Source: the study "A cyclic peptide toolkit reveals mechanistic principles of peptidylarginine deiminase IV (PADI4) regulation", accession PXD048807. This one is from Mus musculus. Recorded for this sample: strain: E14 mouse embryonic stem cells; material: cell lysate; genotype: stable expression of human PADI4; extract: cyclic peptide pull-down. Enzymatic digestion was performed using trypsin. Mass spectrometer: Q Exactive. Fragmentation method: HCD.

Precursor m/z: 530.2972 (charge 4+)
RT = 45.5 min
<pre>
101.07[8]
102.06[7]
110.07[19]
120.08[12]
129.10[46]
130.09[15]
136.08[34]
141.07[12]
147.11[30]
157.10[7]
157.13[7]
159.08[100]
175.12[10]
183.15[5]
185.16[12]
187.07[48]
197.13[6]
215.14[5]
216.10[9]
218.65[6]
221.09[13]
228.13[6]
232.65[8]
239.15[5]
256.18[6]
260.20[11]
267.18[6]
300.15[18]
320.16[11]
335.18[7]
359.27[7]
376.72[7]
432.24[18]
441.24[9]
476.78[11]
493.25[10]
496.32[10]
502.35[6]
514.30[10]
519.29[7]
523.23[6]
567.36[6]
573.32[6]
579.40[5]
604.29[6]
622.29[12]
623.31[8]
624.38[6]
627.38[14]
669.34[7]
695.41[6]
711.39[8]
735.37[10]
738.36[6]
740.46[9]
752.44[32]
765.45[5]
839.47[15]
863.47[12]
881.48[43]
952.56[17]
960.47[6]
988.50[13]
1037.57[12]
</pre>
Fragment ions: y1 (147.11) | y2 (260.20) | y3 (359.27) | y4 (496.32) | y5 (624.38) | y6 (695.41) | y7 (752.44) | y7++ (376.72) | y8 (881.48) | y8++ (441.24) | y10 (1037.57) | y10++ (519.29) | b2 (187.07) | b3 (300.15) | b7 (765.45) | y1-H2O (129.10) | y1-NH3 (130.09) | y8-H2O (863.47) | y8-H2O++ (432.24) | a2 (159.08) | internal GV (157.10) | internal LT-H2O (197.13) | internal LT (215.14) | internal SQ (216.10) | internal VR (256.18) | Q immonium (101.07) | E immonium (102.06) | H immonium (110.07)
ID: DALVRPLTSQGVEGAQHVIK
P(correct): 0.99
Next best: -
Mods: none
Chemical formula: C92H156N28O29
Backbone bonds with an ion: 12 of 19
Protein match: Replication factor C subunit 1 (Rfc1, P35601)
Species: Mus musculus
Neutral mass: 2117.160 Da
Stretches of unproven order: D1-A2, V4-L7, T8-Q10, G11-V12